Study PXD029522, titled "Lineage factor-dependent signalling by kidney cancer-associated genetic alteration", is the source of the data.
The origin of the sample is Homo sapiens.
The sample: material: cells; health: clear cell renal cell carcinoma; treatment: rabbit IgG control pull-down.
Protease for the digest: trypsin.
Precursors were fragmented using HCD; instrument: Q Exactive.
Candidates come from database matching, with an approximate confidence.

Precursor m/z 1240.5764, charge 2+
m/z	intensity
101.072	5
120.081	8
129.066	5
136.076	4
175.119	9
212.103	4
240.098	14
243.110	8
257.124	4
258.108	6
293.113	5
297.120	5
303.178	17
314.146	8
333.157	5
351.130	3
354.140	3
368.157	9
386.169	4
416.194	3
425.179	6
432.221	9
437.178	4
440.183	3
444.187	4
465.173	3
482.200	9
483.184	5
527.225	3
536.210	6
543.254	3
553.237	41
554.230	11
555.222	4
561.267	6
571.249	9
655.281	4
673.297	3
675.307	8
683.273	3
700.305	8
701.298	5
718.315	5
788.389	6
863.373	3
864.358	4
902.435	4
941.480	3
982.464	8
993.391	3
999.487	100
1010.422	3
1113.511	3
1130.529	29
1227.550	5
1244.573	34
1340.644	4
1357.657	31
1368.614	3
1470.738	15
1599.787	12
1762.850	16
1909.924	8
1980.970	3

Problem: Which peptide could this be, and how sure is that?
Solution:
* EQQNAFYEILNMPNLNEEQR (99%)

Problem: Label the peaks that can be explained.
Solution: 175.119: y1 +R | 303.178: y2 +Q | 432.221: y3 +E | 561.267: y4 +E | 675.307: y5 +N | 788.389: y6 +L | 902.435: y7 +N | 999.487: y8 +P | 1130.529: y9 +M | 1244.573: y10 +N | 1357.657: y11 +L | 1470.738: y12 +I | 1599.787: y13 +E | 1762.850: y14 +Y | 1909.924: y15 +F | 1980.970: y16 +A | 258.108: b2 +EQ | 386.169: b3 +Q | 571.249: b5 +NA | 718.315: b6 +F | 1010.422: b8 +YE | 543.254: y4-18 | 982.464: y8-17 | 1113.511: y9-17 | 1227.550: y10-17 | 240.098: b2-18 | 368.157: b3-18 | 482.200: b4-18 | 483.184: b4-17 | 553.237: b5-18 | 700.305: b6-18 | 863.373: b7-18 | 864.358: b7-17 | 993.391: b8-17 | 212.103: int PN | 243.110: int QN | 257.124: int QQ | 293.113: int YE | 314.146: int QNA | 333.157: int NAF | 440.183: int FYE | 101.072: Q immonium | 120.081: F immonium | 136.076: Y immonium

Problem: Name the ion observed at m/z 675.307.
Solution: It is y5 at m/z 675.307: the last 5 residues (NEEQR), charge 1+.